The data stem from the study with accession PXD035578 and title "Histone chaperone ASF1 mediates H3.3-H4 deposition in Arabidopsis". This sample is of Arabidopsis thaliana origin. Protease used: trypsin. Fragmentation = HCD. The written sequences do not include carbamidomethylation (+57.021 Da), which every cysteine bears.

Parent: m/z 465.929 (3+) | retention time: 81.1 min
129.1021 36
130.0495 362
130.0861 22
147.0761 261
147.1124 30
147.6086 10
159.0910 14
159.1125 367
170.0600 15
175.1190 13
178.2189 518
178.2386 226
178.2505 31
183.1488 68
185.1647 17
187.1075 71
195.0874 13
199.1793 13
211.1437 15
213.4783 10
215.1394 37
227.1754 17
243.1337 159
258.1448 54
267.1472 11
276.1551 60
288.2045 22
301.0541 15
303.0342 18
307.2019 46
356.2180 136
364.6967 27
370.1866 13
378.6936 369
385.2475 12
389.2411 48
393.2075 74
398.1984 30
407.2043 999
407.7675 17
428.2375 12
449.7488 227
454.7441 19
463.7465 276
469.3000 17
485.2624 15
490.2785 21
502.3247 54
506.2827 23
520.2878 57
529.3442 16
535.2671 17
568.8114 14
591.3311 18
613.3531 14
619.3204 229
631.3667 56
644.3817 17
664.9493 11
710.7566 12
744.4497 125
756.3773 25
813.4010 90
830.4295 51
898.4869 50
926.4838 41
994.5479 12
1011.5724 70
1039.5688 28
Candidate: RVSFEHGLLPIQ
Conf.: near certain
Modified residues: none | Formula: C64H102N18O17 | Explained intensity: 62% | Bonds covered: 8 of 11 | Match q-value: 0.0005 | Specificity: one end was not made by the enzyme | Order not shown by the fragments: R1-F4
Annotation: 130.0495: y1-NH3; 147.0761: y1; 159.1125: int. VS-CO; 183.1488: int. LP-CO; 187.1075: int. VS; 195.0874: int. HG; 199.1793: int. LL-CO; 211.1437: int. LP; 227.1754: int. LL; 243.1337: y2-NH3; 378.6936: b6^2; 398.1984: b7-H2O^2; 407.2043: b7^2; 454.7441: b8-H2O^2; 463.7465: b8^2; 490.2785: b4; 520.2878: b9^2; 568.8114: b10^2; 619.3204: b5; 756.3773: b6; 813.4010: b7; 898.4869: a8; 926.4838: b8; 1011.5724: a9; 1039.5688: b9